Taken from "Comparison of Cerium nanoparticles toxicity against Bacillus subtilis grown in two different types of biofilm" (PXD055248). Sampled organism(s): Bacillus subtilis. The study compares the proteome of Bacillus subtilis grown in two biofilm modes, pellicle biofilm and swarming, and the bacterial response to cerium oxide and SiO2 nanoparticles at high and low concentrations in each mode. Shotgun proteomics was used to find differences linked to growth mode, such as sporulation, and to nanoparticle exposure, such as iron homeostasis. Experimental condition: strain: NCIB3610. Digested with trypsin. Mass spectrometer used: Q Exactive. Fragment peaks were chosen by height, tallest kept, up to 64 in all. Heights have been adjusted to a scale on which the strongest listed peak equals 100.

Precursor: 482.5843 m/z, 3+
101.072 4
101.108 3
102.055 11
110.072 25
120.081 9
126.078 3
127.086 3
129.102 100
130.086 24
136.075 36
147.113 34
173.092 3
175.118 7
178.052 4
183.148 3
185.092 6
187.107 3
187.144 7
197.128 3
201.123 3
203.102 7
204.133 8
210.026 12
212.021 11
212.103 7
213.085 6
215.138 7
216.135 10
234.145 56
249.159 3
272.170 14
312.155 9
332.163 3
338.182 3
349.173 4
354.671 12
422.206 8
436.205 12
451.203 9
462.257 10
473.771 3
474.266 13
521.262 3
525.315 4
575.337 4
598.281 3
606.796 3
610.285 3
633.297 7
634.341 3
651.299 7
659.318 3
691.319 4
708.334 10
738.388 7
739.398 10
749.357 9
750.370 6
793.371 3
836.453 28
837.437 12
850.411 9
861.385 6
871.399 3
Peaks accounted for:
| m/z | ion |
|---|---|
| 147.113 | y1 +K |
| 234.145 | y2 +S |
| 349.173 | y3 +D |
| 462.257 | y4 +L |
| 575.337 | y5 +I |
| 738.388 | y6 +Y |
| 659.318 | y11^2 |
| 708.334 | b6 |
| 354.671 | b6^2 |
| 871.399 | b7 +Y |
| 436.205 | b7^2 |
| 606.796 | b10^2 +ILD |
| 129.102 | y1-H2O |
| 130.086 | y1-NH3 |
| 216.135 | y2-H2O |
| 691.319 | b6-NH3 |
| 598.281 | b10-NH3^2 |
| 101.108 | a1 |
| 110.072 | H immonium |
| 136.075 | Y immonium |
Peptide call: KVNDNHYILDSK (99%)
PTMs: none
Calculated mass: 1444.7310 Da
Mass error: +0.0 ppm
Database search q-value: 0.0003
Protein: UPF0053 protein YrkA (yrkA, P54428)
Residues: 357-368
Neutral mass: 1444.731 Da
Residues whose order the peaks leave open: V2-H6